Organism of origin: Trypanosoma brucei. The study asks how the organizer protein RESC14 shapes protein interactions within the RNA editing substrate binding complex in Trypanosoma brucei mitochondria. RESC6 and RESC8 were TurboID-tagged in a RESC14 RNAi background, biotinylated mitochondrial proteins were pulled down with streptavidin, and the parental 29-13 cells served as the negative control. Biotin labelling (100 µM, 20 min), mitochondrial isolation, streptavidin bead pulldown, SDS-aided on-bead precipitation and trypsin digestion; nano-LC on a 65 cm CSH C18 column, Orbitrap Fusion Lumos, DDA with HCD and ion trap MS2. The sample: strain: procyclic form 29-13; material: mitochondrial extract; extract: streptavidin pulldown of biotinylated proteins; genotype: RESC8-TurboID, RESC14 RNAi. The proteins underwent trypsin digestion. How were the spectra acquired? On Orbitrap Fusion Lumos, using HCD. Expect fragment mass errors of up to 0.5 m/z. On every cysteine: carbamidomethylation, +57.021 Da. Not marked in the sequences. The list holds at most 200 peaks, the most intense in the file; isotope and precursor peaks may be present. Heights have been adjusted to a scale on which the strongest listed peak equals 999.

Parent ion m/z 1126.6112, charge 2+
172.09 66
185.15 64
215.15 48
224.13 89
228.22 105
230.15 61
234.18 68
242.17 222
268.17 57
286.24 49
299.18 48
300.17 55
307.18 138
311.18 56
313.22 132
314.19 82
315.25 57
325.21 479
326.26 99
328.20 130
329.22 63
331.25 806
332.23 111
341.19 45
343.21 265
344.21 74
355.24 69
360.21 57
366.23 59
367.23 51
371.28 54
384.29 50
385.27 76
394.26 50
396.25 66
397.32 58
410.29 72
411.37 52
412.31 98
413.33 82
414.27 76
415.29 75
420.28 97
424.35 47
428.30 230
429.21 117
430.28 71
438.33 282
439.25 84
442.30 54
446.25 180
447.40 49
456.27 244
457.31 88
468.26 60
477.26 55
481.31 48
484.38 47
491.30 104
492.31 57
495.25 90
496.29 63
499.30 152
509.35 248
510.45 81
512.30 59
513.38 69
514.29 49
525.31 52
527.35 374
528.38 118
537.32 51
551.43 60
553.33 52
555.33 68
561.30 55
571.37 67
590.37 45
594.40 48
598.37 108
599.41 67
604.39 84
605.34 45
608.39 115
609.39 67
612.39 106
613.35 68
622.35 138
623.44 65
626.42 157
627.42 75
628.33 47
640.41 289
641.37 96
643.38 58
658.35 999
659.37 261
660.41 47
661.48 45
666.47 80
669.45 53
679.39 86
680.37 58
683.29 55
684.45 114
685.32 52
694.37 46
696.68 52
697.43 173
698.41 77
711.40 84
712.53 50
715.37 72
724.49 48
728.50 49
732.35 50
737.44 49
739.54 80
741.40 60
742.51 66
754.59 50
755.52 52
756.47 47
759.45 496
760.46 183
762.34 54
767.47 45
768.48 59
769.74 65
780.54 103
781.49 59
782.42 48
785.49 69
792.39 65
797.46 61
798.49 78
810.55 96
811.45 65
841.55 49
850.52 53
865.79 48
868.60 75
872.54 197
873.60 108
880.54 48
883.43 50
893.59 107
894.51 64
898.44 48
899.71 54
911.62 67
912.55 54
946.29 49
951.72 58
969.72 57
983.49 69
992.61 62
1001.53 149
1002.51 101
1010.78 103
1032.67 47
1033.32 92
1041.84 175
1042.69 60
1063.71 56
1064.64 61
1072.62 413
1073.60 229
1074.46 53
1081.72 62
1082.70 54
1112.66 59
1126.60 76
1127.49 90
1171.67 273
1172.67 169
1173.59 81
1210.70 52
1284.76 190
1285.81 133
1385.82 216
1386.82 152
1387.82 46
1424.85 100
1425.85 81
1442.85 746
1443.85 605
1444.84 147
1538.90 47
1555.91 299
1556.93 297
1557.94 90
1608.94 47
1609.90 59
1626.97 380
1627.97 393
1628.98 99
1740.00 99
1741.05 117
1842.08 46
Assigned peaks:
- 234.18: y2+ +SK
- 331.25: y3+ +P
- 446.25: y4+ +D
- 561.30: y5+ +D
- 658.35: y6+ +P
- 759.45: y7+ +T
- 872.54: y8+ +I
- 1001.53: y9+ +E
- 1072.62: y10+ +A
- 1171.67: y11+ +V
- 1284.76: y12+ +L
- 1385.82: y13+ +T
- 1442.85: y14+ +G
- 1555.91: y15+ +L
- 1626.97: y16+ +A
- 1740.00: y17+ +I
- 1041.84: y21++
- 268.17: b3+ +VAP
- 325.21: b4+ +G
- 412.31: b5+ +S
- 513.38: b6+ +T
- 626.42: b7+ +I
- 697.43: b8+ +A
- 810.55: b9+ +L
- 1081.72: b12+ +GTL
- 428.30: y4-H2O+
- 640.41: y6-H2O+
- 741.40: y7-H2O+
- 1424.85: y14-H2O+
- 1538.90: y15-NH3+
- 1608.94: y16-H2O+
- 1609.90: y16-NH3+
- 307.18: b4-H2O+
- 394.26: b5-H2O+
- 495.25: b6-H2O+
- 608.39: b7-H2O+
- 679.39: b8-H2O+
- 1063.71: b12-H2O+
- 384.29: a5+
- 598.37: a7+
- 669.45: a8+
- 447.40: y4+ isotope
- 627.42: b7+ isotope
- 659.37: y6+ isotope
- 698.41: b8+ isotope
- 760.46: y7+ isotope
- 873.60: y8+ isotope
- 1002.51: y9+ isotope
- 1073.60: y10+ isotope
- 1172.67: y11+ isotope
- 1285.81: y12+ isotope
- 1386.82: y13+ isotope
- 1425.85: y14-H2O+ isotope
- 1443.85: y14+ isotope
- 1556.93: y15+ isotope
- 1627.97: y16+ isotope
- 1741.05: y17+ isotope
Plausible peptides:
- VAPGSTIALGTLVAEITPDDPSK (confident, 99%)
Modified residues: none
Molecular formula: C99H166N24O35
Matched intensity: 51%
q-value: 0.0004
Protein match: Acetyl-CoA carboxylase, putative (Tb08.10K10.720, Q57YR7)
Taxon: Trypanosoma brucei
Residues the ladder does not order: V1-A2, S22-K23